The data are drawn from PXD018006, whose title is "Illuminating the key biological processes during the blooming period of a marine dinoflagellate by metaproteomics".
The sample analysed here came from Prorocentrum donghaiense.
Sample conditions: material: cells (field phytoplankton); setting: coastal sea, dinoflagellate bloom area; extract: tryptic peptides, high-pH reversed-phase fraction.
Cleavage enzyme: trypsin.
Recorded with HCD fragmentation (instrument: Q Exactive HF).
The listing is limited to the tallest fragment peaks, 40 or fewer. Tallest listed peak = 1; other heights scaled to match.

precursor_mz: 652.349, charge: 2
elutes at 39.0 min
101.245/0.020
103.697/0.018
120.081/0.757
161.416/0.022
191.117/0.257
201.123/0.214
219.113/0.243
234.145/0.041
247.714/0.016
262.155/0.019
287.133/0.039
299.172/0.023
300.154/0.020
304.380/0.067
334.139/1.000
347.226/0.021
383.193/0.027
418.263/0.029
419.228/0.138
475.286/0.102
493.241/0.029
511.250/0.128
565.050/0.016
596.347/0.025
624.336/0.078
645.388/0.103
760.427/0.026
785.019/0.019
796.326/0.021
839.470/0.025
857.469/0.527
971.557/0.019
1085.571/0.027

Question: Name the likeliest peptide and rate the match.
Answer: FADIPN[+0.9840]GLGAISK - firm, 99%

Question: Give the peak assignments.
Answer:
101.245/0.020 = unassigned
103.697/0.018 = unassigned
120.081/0.757 = immonium F
161.416/0.022 = unassigned
191.117/0.257 = a2
201.123/0.214 = internal IS
219.113/0.243 = b2
234.145/0.041 = y2
247.714/0.016 = unassigned
262.155/0.019 = unassigned
287.133/0.039 = unassigned
299.172/0.023 = internal GLGA
300.154/0.020 = internal ADI
304.380/0.067 = unassigned
334.139/1.000 = b3
347.226/0.021 = y3
383.193/0.027 = internal IPN[+0.9840]G
418.263/0.029 = y4
419.228/0.138 = unassigned
475.286/0.102 = y5
493.241/0.029 = unassigned
511.250/0.128 = internal PN[+0.9840]GLGA
565.050/0.016 = unassigned
596.347/0.025 = unassigned
624.336/0.078 = unassigned
645.388/0.103 = y7
760.427/0.026 = y8
785.019/0.019 = unassigned
796.326/0.021 = unassigned
839.470/0.025 = y9-H2O
857.469/0.527 = y9
971.557/0.019 = unassigned
1085.571/0.027 = y11

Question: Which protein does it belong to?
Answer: Uncharacterized protein (PCOR1329_LOCUS16203, A0ABN9R5W7, Prorocentrum cordatum), residues 172 to 184; number of other genes with the same peptide: 28.

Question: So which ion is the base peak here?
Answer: The peak at m/z 334.139 comes from b3, that is, the first 3 residues (FAD), charge 1+.

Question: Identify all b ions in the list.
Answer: b2 and b3.